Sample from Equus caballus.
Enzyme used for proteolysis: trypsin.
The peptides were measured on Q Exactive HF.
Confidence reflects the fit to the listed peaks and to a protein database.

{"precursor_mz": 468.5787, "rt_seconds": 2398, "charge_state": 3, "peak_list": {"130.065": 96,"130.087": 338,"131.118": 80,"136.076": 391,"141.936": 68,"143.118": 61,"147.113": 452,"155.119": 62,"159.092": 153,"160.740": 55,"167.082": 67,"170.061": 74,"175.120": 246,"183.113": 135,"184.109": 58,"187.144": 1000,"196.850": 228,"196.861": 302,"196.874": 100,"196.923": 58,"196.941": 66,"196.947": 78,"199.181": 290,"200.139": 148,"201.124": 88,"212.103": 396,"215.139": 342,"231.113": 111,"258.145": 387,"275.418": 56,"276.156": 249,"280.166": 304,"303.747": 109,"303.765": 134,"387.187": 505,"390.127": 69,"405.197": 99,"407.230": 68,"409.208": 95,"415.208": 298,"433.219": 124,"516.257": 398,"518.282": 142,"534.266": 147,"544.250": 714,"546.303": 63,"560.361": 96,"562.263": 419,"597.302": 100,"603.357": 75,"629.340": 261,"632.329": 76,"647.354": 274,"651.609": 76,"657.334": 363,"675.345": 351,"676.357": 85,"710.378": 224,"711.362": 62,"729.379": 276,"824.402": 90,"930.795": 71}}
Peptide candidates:
1. EFRELPNIEEK	high
Modified residues: none
Matched intensity: 47%
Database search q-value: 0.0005
Protein: Collagen alpha-3(VI) chain (COL6A3, A0A5F5PTP6)
Protein positions: 1704-1714
Protein's organism: Equus caballus
Measured neutral mass: 1402.714 Da
Stretches of unproven order: E1-R3
Peak labels: y1 147.113, y2 276.156, y3 405.197, y4 518.282, y5 632.329, y6 729.379, b3 433.219, b4 562.263, b5 675.345, y1-NH3 130.087, y2-H2O 258.145, y3-H2O 387.187, y6-H2O 711.362, b3-H2O 415.208, b4-H2O 544.250, b5-H2O 657.334, a4 534.266, a5 647.354, PN-CO internal 184.109, PN internal 212.103, FREL internal 546.303